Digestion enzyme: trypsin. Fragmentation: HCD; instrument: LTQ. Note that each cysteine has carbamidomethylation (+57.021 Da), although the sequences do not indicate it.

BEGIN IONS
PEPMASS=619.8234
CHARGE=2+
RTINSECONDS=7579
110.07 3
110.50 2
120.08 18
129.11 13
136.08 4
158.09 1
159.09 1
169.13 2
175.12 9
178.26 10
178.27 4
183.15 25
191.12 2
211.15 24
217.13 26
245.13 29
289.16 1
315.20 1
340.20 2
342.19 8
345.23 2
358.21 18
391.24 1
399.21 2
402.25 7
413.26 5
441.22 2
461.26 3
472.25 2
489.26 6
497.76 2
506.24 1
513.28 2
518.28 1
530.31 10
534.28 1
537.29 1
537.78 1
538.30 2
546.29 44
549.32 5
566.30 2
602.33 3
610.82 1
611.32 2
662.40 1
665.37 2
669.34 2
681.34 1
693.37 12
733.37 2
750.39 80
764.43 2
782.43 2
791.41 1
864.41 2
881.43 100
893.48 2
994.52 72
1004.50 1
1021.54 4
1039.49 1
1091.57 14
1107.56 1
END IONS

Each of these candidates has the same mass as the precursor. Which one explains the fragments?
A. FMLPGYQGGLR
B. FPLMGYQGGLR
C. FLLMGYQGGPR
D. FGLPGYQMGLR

B, which is FPLMGYQGGLR.

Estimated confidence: 0.99
Peaks accounted for: 175.12: y1+, 345.23: y3+, 402.25: y4+, 530.31: y5+, 693.37: y6+, 750.39: y7+, 881.43: y8+, 441.22: y8++, 994.52: y9+, 497.76: y9++, 1091.57: y10+, 546.29: y10++, 245.13: b2+, 358.21: b3+, 489.26: b4+, 158.09: y1-NH3+, 513.28: y5-NH3+, 733.37: y7-NH3+, 864.41: y8-NH3+, 537.78: y10-NH3++, 340.20: b3-H2O+, 217.13: a2+, 461.26: a4+, 610.82: precursor-H2O++, 611.32: precursor-NH3++, 183.15: internal-PL-CO, 211.15: internal-PL, 342.19: internal-PLM, 399.21: internal-PLMG, 120.08: immonium F, 136.08: immonium Y